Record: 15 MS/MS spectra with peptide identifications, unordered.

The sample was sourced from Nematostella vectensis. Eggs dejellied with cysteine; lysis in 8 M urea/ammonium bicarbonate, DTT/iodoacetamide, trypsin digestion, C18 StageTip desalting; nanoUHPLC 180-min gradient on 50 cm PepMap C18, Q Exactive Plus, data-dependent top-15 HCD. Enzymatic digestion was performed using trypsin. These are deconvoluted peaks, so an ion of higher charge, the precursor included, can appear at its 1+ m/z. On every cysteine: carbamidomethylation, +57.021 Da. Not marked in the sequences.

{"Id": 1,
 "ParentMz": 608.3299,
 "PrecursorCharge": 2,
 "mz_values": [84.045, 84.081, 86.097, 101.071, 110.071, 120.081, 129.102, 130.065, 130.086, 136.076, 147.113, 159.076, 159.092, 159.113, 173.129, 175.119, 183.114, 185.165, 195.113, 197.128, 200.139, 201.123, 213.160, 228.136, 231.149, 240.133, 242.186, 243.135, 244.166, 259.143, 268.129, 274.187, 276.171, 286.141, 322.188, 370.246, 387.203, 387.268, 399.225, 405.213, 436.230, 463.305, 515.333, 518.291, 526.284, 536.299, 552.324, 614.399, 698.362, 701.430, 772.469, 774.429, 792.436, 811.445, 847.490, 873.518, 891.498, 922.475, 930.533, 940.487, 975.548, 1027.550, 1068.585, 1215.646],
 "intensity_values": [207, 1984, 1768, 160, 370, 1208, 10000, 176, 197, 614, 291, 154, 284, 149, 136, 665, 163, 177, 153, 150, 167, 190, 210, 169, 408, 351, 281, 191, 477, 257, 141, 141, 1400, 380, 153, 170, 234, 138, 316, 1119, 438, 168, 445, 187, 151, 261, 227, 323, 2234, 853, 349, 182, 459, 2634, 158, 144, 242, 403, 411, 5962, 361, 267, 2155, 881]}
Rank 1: FKELYVNFR
How sure: 99%
Theoretical neutral mass: 1214.6448 Da | Intensity explained: 54% | Cleavages seen: 7 of 8 | Taxon: Nematostella vectensis | Residues the ladder does not order: Y5-V6
Labelled peaks:
y(7): 940.487
y(6): 811.445
y(5): 698.362
y(8): 1068.585
K-NH3 immonium: 84.081
L/I immonium: 86.097
b(2): 276.171
F immonium: 120.081
b(3): 405.213
precursor: 1215.646
y(1): 175.119
Y immonium: 136.076
y(3): 436.230
y(7)-H2O: 922.475
b(2)-NH3: 259.143
b(3)-H2O: 387.203
E-H2O immonium: 84.045
EL internal: 243.135
y(2): 322.188
y(8)-NH3 2+: 526.284

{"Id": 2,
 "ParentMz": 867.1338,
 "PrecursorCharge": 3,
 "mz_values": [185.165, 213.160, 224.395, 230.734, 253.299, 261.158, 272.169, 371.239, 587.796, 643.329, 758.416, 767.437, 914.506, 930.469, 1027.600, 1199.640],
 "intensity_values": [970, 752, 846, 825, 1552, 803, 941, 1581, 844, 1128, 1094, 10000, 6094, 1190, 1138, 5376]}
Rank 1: IVTDDVPVFMGLIGDLFPALDVPR
How sure: 90%
Theoretical neutral mass: 2598.3767 Da | Intensity explained: 82% | Cleavages seen: 8 of 23 | Taxon: Nematostella vectensis | Residues the ladder does not order: I1-V2, T3-V6, P7-I13, G14-D15, P18-D21, P23-R24
Labelled peaks:
y(7): 767.437
y(8): 914.506
y(11): 1199.640
y(3): 371.239
y(9): 1027.600
b(6): 643.329
a(2): 185.165
y(2): 272.169
LF internal: 261.158
b(2): 213.160

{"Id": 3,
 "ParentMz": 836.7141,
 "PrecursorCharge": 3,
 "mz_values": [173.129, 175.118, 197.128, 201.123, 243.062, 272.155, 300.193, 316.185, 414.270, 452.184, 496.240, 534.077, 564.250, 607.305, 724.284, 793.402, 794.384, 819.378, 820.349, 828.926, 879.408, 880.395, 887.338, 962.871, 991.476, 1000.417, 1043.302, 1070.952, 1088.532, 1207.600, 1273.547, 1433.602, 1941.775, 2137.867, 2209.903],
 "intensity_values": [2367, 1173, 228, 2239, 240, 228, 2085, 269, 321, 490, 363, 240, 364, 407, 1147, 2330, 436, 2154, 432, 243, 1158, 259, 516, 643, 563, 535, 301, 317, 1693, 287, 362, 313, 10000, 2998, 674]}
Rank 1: SLVAPVPCNHCSSVLYCSAACR
How sure: 99%
Theoretical neutral mass: 2507.1178 Da | Intensity explained: 65% | Cleavages seen: 11 of 21 | Taxon: Nematostella vectensis | Residues the ladder does not order: S1-L2, P5-V6, P7-H10, S12-V14, S18-C21
Labelled peaks:
y(16): 1941.775
y(18): 2137.867
a(2): 173.129
b(2): 201.123
b(3): 300.193
y(1): 175.118
y(6): 724.284
y(16)-NH3 2+: 962.871
y(8): 1000.417
y(7): 887.338
y(5): 564.250
y(11): 1273.547
y(12): 1433.602
PV internal: 197.128

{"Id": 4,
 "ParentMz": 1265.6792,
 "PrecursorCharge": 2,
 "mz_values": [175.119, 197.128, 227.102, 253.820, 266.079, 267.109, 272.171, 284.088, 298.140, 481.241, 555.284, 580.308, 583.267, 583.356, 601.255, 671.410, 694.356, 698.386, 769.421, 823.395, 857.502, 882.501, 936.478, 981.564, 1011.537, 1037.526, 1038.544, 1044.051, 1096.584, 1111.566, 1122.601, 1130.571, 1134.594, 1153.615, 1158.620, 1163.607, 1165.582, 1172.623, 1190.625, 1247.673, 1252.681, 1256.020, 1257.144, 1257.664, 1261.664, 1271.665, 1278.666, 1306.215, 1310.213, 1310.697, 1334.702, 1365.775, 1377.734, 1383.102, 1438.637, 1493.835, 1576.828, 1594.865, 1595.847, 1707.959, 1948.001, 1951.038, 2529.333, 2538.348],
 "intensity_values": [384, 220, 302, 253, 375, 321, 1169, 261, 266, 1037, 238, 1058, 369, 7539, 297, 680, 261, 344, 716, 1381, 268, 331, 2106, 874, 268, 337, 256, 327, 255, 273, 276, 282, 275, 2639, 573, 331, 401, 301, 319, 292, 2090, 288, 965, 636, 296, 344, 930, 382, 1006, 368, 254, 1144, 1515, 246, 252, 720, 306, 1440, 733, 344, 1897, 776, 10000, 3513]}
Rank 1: ITHEVNELTQIVGDVIADPTLPR
How sure: 99%
Theoretical neutral mass: 2529.3439 Da | Intensity explained: 55% | Cleavages seen: 17 of 22 | Taxon: Nematostella vectensis | Residues the ladder does not order: I1-T2, H3-E4, G13-D14, P19-L21
Labelled peaks:
y(5): 583.356
y(11): 1153.615
b(8): 936.478
y(12): 1252.681
b(18): 1948.001
b(12): 1377.734
y(15): 1594.865
b(7): 823.395
y(2): 272.171
y(13): 1365.775
b(5): 580.308
b(4): 481.241
b(11): 1278.666
y(9): 981.564
y(18): 1951.038
y(14): 1493.835
y(7): 769.421
y(21) 2+: 1158.620
b(10): 1165.582
y(1): 175.119
y(16): 1707.959
y(6): 698.386
b(9): 1037.526
y(8): 882.501
HE internal: 267.109
b(6): 694.356
b(2)-H2O: 197.128

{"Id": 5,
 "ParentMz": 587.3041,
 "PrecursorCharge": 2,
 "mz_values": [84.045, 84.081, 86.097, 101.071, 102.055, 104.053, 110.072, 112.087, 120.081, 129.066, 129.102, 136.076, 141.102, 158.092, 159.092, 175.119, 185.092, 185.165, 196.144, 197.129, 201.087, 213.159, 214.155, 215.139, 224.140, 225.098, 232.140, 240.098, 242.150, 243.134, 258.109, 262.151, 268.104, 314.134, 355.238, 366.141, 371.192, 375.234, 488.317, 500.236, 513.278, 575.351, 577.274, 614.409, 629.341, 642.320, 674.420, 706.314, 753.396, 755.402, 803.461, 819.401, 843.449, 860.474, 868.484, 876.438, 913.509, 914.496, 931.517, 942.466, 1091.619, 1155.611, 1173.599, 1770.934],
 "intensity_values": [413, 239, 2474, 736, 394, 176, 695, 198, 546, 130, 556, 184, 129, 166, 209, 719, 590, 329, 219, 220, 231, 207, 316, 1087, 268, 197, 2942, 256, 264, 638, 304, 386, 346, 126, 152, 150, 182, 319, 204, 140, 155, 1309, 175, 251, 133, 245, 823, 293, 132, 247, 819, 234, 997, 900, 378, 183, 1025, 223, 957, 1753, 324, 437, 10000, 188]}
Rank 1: [Acetyl]-AAEPIRFDGR
How sure: 90%
Theoretical neutral mass: 1172.5938 Da | Intensity explained: 56% | Cleavages seen: 4 of 9 | Taxon: Nematostella vectensis | Residues the ladder does not order: A1-A2, P4-D8
Labelled peaks:
precursor: 1173.599
y(2): 232.140
L/I immonium: 86.097
b(8): 942.466
y(7)-NH3: 843.449
y(7): 860.474
y(1): 175.119
b(2): 185.092
F immonium: 120.081
E-H2O immonium: 84.045
E immonium: 102.055
R-NH3 immonium: 112.087
y(1)-NH3: 158.092
PIRFD internal: 629.341
b(3): 314.134

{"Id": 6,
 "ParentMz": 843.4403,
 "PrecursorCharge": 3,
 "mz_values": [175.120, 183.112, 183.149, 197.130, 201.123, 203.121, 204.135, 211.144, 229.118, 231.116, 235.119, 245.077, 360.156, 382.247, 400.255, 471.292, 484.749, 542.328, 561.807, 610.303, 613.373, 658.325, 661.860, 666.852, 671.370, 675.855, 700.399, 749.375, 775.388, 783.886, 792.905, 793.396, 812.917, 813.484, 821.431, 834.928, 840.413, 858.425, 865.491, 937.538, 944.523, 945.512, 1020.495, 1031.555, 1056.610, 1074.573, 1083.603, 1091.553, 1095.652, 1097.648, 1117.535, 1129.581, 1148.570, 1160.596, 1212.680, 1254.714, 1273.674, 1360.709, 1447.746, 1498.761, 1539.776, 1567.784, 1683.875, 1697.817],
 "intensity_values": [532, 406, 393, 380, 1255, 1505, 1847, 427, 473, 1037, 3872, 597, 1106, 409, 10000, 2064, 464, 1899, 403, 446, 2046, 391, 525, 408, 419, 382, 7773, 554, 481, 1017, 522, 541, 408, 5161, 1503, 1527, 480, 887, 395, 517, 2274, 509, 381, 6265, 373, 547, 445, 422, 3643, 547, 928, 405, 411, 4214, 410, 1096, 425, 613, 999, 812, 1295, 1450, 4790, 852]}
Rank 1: HPLVDKYDLSSLESMISAAAPVGK
How sure: 99%
Theoretical neutral mass: 2527.2992 Da | Intensity explained: 65% | Cleavages seen: 15 of 23 | Residues the ladder does not order: H1-P2, L3-D8, P21-V22, G23-K24
Labelled peaks:
y(4): 400.255
y(8): 700.399
y(11): 1031.555
y(9): 813.484
y(12): 1160.596
b(2): 235.119
y(10): 944.523
y(5): 471.292
y(7): 613.373
y(6): 542.328
y(2): 204.135
LS internal: 201.123
b(14)-H2O 2+: 783.886
y(15): 1447.746
b(15) 2+: 858.425
b(15)-H2O: 1697.817
y(14): 1360.709
b(13) 2+: 749.375
b(14) 2+: 792.905
DL internal: 229.118
b(8) 2+: 484.749
PL internal: 211.144
y(13): 1273.674
y(4)-H2O: 382.247
LS-H2O internal: 183.112
PL-CO internal: 183.149
b(12)-H2O 2+: 675.855
PV internal: 197.130

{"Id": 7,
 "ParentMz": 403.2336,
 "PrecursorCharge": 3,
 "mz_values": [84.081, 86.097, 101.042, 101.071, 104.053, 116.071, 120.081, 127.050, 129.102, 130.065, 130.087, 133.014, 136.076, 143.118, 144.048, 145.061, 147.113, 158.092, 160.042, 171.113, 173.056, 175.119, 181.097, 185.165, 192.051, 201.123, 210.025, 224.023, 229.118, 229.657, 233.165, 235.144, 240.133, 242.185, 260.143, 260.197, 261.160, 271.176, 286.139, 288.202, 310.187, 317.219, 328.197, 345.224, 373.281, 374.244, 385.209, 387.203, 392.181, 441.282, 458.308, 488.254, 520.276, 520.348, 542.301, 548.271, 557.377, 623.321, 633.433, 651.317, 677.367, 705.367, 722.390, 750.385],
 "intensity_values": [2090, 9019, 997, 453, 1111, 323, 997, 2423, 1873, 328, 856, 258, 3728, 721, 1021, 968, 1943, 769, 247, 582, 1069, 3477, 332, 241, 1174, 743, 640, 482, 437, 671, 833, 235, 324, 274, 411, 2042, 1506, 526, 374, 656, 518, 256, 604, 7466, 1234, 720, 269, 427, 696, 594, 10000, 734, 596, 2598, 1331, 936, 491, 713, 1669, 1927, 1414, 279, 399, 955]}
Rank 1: MKLDYVLGLR
How sure: 99%
Theoretical neutral mass: 1206.6795 Da | Intensity explained: 60% | Cleavages seen: 7 of 9 | Taxon: Nematostella vectensis | Residues the ladder does not order: M1-K2, L3-D4
Labelled peaks:
y(4): 458.308
L/I immonium: 86.097
y(3): 345.224
Y immonium: 136.076
y(1): 175.119
K-NH3 immonium: 84.081
b(5): 651.317
M immonium: 104.053
b(6): 750.385
y(1)-NH3: 158.092
LD-CO internal: 201.123
b(4): 488.254
LG-CO internal: 143.118
a(5): 623.321
LDY internal: 392.181
y(4) 2+: 229.657
y(2): 288.202
y(3)-NH3: 328.197
KLDY internal: 520.276
y(4)-NH3: 441.282
LG internal: 171.113
y(2)-NH3: 271.176
y(5): 557.377
LD internal: 229.118
b(2): 260.143
a(6): 722.390
KL internal: 242.185

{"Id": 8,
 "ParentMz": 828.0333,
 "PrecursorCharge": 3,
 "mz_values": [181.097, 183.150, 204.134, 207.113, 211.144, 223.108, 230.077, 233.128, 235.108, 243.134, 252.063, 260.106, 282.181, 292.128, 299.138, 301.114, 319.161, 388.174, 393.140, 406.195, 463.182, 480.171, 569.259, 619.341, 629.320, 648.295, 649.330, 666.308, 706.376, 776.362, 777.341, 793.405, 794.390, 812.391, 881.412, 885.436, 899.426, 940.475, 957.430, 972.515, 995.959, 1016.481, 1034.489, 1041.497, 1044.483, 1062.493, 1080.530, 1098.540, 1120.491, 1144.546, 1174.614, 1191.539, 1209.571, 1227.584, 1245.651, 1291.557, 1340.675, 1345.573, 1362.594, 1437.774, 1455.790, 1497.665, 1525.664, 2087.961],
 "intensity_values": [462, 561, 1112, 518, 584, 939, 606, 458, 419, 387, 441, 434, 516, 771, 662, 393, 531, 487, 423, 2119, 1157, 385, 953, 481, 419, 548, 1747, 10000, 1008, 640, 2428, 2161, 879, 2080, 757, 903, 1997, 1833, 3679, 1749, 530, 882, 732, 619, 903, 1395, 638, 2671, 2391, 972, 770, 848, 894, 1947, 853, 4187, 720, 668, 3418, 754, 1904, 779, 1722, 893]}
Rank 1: SYRLEYSYNDAYYQPYSDGK
How sure: 99%
Theoretical neutral mass: 2481.0761 Da | Intensity explained: 65% | Cleavages seen: 12 of 19 | Taxon: Nematostella vectensis | Residues the ladder does not order: S1-E5, N9-D10, Y13-Q14, G19-K20
Labelled peaks:
y(6): 666.308
b(10): 1291.557
y(8): 957.430
b(11): 1362.594
y(7)-NH3: 777.341
y(9): 1120.491
y(4): 406.195
b(6): 812.391
b(7): 899.426
b(5): 649.330
b(12): 1525.664
b(8): 1062.493
PYSD internal: 463.182
y(2): 204.134
y(5): 569.259
a(2): 223.108
b(8)-H2O: 1044.483
b(6)-H2O: 794.390
y(10): 1191.539
a(12): 1497.665
YQ internal: 292.128
b(7)-H2O: 881.412
a(8): 1034.489
b(11)-NH3: 1345.573
y(7)-H2O: 776.362
ND internal: 230.077
y(6)-H2O: 648.295
y(3): 319.161
AY-CO internal: 207.113
YND internal: 393.140
AY internal: 235.108
NDA internal: 301.114
LE internal: 243.134
SYND internal: 480.171

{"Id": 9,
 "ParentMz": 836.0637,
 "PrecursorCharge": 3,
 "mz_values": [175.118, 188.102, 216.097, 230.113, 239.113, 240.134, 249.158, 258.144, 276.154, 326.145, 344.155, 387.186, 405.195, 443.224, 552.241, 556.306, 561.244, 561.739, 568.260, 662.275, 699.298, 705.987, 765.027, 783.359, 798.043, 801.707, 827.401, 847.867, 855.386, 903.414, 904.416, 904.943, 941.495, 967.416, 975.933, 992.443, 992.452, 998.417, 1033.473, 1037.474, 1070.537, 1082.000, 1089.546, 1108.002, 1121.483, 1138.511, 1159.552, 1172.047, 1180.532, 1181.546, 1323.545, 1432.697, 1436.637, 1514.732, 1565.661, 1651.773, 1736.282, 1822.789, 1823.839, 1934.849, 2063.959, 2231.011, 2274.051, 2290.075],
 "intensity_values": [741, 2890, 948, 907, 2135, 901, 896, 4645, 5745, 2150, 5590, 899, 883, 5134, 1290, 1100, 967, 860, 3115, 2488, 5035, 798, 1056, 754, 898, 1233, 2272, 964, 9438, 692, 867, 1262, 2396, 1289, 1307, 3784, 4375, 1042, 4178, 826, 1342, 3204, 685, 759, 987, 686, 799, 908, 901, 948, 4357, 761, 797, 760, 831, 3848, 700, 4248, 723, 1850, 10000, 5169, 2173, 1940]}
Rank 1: NTQVLQKEEISDEHGVMYEEK
How sure: 99%
Theoretical neutral mass: 2505.1693 Da | Intensity explained: 75% | Cleavages seen: 18 of 20 | Taxon: Nematostella vectensis | Residues the ladder does not order: S11-D12, G15-V16
Labelled peaks:
y(17): 2063.959
y(7): 855.386
y(2): 276.154
b(3): 344.155
b(19): 2231.011
b(4): 443.224
y(5): 699.298
y(2)-H2O: 258.144
y(8): 992.452
y(11): 1323.545
y(15): 1822.789
b(14): 1651.773
y(18) 2+: 1082.000
y(4): 568.260
a(2): 188.102
y(11) 2+: 662.275
b(8): 941.495
y(19)-NH3: 2274.051
b(3)-H2O: 326.145
b(9): 1070.537
y(16) 2+: 975.933
y(9)-H2O 2+: 552.241
y(16)-NH3 2+: 967.416
b(5): 556.306
y(9): 1121.483
y(9) 2+: 561.244
y(14) 2+: 847.867
b(2): 216.097
TQ internal: 230.113
b(20) 2+: 1180.532
y(3)-H2O: 387.186
y(20) 3+: 798.043
y(3): 405.195
y(13): 1565.661
y(12): 1436.637
b(13): 1514.732
y(15)-NH3 2+: 903.414

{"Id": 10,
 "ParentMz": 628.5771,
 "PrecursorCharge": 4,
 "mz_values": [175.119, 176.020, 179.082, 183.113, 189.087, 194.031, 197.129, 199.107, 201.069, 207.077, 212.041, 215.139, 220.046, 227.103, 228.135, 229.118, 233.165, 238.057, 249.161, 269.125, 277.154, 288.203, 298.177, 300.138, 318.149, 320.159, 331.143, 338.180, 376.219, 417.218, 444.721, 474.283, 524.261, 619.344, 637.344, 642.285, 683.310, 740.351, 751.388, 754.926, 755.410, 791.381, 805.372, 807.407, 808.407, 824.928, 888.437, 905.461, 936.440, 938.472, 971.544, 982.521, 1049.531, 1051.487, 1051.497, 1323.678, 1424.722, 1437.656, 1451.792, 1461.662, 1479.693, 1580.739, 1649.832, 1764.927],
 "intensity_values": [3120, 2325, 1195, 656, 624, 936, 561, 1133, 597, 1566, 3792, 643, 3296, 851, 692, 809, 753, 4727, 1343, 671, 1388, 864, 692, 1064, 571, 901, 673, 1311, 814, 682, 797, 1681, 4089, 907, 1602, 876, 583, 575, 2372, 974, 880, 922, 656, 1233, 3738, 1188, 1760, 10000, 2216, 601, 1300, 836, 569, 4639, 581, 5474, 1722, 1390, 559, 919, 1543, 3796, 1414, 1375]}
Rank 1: MSVVMAQVQLTPGHSGSISHFLGK
How sure: 90%
Theoretical neutral mass: 2510.2774 Da | Intensity explained: 14% | Cleavages seen: 6 of 23 | Taxon: Nematostella vectensis | Residues the ladder does not order: M1-V3, A6-Q7, V8-L10, P12-K24
Labelled peaks:
y(13): 1323.678
y(14): 1424.722
y(17): 1764.927
y(16)-NH3 2+: 824.928
b(3)-H2O: 300.138
y(19) 2+: 982.521
b(4): 417.218
y(18)-NH3 2+: 938.472
b(2)-H2O: 201.069
b(3): 318.149

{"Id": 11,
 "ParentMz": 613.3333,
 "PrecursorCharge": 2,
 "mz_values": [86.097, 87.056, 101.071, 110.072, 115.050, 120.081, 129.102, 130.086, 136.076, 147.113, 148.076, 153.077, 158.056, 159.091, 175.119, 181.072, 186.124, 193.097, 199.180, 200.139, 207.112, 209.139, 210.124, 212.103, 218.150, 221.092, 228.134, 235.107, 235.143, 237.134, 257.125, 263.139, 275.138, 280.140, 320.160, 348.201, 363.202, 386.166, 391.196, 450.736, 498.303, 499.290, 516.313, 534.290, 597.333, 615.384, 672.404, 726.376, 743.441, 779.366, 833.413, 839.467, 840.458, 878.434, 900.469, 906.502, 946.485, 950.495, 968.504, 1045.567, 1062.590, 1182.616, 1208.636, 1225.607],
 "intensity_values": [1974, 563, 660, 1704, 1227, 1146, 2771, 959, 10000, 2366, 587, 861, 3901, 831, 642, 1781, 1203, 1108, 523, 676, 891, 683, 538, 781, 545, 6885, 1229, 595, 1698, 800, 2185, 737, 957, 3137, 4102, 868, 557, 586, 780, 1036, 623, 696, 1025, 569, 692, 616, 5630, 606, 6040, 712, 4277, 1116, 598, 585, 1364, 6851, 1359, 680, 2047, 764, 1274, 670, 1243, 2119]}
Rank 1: YGVYAGVQQLK
How sure: 99%
Theoretical neutral mass: 1224.6503 Da | Intensity explained: 59% | Cleavages seen: 8 of 10 | Taxon: Nematostella vectensis | Residues the ladder does not order: Q8-L10
Labelled peaks:
Y immonium: 136.076
b(2): 221.092
y(8): 906.502
y(7): 743.441
y(6): 672.404
b(3): 320.160
y(1)-H2O: 129.102
y(1): 147.113
QQ internal: 257.125
L/I immonium: 86.097
VY-CO internal: 235.143
y(10): 1062.590
VQ internal: 228.134
a(2): 193.097
y(4): 516.313
y(1)-NH3: 130.086
YA-CO internal: 207.112
GVYA internal: 391.196
y(10)-NH3: 1045.567
VY internal: 263.139
y(4)-NH3: 499.290
VQ-CO internal: 200.139
Q immonium: 101.071
y(4)-H2O: 498.303
y(5): 615.384
YA internal: 235.107

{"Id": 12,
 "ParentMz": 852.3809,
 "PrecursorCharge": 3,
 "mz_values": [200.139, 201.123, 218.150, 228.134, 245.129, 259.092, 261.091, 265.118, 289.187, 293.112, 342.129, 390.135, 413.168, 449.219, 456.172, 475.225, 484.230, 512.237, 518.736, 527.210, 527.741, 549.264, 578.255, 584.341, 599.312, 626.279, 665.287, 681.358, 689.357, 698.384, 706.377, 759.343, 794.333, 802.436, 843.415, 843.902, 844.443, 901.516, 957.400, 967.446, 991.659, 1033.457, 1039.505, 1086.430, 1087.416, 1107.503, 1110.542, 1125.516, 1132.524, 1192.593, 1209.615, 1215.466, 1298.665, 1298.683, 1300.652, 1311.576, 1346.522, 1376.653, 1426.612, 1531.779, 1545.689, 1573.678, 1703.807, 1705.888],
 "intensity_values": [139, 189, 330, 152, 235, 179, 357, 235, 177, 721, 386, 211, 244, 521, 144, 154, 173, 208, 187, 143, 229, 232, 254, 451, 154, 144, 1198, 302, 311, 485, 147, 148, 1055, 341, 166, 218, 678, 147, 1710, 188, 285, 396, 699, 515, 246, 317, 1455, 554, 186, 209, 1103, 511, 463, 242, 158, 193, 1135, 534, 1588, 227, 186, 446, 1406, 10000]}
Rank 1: DKLNINPEDAVMEEYESECAAK
How sure: 99%
Theoretical neutral mass: 2554.1203 Da | Intensity explained: 37% | Cleavages seen: 14 of 21 | Taxon: Nematostella vectensis | Residues the ladder does not order: D1-I5, P7-D9, A21-K22
Labelled peaks:
y(8): 957.400
b(10): 1110.542
y(6): 665.287
y(11): 1346.522
b(11): 1209.615
y(7): 794.333
b(9): 1039.505
y(4): 449.219
y(9): 1086.430
y(10): 1215.466
b(6): 698.384
b(5): 584.341
PED internal: 342.129
y(2): 218.150
b(6)-NH3: 681.358
y(5): 578.255
PEDA internal: 413.168
MEE internal: 390.135
b(11)-NH3: 1192.593
PEDAV internal: 512.237
y(2)-NH3: 201.123
y(3): 289.187
NPED internal: 456.172
y(2)-H2O: 200.139

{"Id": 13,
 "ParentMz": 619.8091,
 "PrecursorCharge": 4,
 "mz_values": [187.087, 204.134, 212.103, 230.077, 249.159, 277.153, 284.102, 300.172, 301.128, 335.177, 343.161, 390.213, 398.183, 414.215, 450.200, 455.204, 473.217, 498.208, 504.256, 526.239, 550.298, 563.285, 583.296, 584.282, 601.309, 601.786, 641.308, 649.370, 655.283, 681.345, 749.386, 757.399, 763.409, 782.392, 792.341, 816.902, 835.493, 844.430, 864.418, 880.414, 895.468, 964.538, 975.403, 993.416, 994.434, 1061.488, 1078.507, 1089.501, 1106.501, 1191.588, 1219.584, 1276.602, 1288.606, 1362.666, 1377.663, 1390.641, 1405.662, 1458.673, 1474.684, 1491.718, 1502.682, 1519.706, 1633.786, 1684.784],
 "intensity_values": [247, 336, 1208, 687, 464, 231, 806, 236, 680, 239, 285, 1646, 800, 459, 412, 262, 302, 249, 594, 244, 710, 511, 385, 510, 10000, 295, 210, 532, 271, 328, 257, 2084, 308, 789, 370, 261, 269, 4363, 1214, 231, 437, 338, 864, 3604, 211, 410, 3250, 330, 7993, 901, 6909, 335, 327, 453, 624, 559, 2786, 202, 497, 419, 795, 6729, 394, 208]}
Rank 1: SGPFHEHSNILWNISGVPNWGK
How sure: 99%
Theoretical neutral mass: 2475.2084 Da | Intensity explained: 81% | Cleavages seen: 14 of 21 | Taxon: Nematostella vectensis | Residues the ladder does not order: S1-H5, S8-N9, G16-V17, G21-K22
Labelled peaks:
y(5): 601.309
b(10): 1106.501
b(11): 1219.584
b(13): 1519.706
y(8): 844.430
b(9): 993.416
a(10): 1078.507
b(12): 1405.662
y(7): 757.399
y(3): 390.213
PN internal: 212.103
a(11): 1191.588
b(9)-H2O: 975.403
PNW internal: 398.183
b(13)-NH3: 1502.682
WN internal: 301.128
a(12): 1377.663
y(4): 504.256
y(5)-NH3: 584.282
LWN internal: 414.215
a(13): 1491.718
b(7): 792.341
y(2): 204.134
b(11)-NH3 2+: 601.786
b(6): 655.283
PNWG internal: 455.204
b(14) 2+: 816.902
b(5): 526.239
LW internal: 300.172
b(16)-NH3 2+: 880.414

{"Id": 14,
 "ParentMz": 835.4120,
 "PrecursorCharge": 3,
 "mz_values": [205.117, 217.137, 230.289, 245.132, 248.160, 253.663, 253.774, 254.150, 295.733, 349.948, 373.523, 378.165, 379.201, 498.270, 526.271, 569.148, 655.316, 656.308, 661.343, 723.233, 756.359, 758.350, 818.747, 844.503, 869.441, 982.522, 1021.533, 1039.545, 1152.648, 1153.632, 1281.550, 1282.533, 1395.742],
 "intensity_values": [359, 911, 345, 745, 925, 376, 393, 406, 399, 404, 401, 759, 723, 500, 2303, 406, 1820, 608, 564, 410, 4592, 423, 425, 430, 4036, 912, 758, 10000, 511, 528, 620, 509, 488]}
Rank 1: MLGTLYGNCVGDAIGLLTEFMTK
How sure: 99%
Theoretical neutral mass: 2503.2161 Da | Intensity explained: 82% | Cleavages seen: 12 of 22 | Taxon: Nematostella vectensis | Residues the ladder does not order: M1-L2, G3-V10, G11-D12, T22-K23
Labelled peaks:
y(9): 1039.545
y(6): 756.359
y(7): 869.441
y(4): 526.271
y(5): 655.316
y(2): 248.160
y(8): 982.522
a(2): 217.137
TEF internal: 378.165
y(9)-H2O: 1021.533
b(2): 245.132
y(3): 379.201
b(12): 1281.550
b(6)-H2O: 661.343
y(10): 1152.648
b(5)-H2O: 498.270
y(13): 1395.742

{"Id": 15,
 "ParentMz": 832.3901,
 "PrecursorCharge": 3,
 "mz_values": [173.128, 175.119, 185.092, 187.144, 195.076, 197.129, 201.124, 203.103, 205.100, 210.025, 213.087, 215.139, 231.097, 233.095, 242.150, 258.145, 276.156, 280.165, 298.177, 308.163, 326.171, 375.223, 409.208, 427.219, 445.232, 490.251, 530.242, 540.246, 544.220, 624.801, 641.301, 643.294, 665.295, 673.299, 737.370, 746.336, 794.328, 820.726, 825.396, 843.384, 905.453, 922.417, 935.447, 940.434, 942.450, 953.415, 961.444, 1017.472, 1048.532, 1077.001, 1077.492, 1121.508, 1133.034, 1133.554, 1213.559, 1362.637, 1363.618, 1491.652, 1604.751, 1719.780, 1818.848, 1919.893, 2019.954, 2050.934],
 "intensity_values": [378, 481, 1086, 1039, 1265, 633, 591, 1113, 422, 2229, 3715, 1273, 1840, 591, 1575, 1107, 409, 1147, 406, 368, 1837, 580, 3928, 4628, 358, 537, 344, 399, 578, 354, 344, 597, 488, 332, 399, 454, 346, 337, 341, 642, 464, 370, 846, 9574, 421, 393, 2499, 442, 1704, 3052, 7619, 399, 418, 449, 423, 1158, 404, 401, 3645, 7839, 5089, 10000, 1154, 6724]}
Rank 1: ETLTMTVDLEDAVHPSHEDVEK
How sure: 99%
Theoretical neutral mass: 2494.1533 Da | Intensity explained: 73% | Cleavages seen: 14 of 21 | Taxon: Nematostella vectensis | Residues the ladder does not order: E1-T2, L3-T4, D11-V13, S16-E18, E21-K22
Labelled peaks:
y(17): 1919.893
y(8): 940.434
y(15): 1719.780
y(9): 1077.492
y(18): 2050.934
y(16): 1818.848
b(4)-H2O: 427.219
b(2)-H2O: 213.087
y(14): 1604.751
b(2): 231.097
b(3)-H2O: 326.171
TL internal: 215.139
y(12): 1362.637
a(2): 203.103
y(2)-H2O: 258.145
PS internal: 185.092
TL-CO internal: 187.144
y(7): 843.384
TL-H2O internal: 197.129
TV internal: 201.124
TM internal: 233.095
y(3): 375.223
y(4): 490.251
y(13) 2+: 746.336
TM-CO internal: 205.100
y(20) 2+: 1133.034
y(2): 276.156
TV-CO internal: 173.128
y(8)-H2O: 922.417
b(4): 445.232
y(9)-H2O 2+: 530.242
y(12)-NH3 2+: 673.299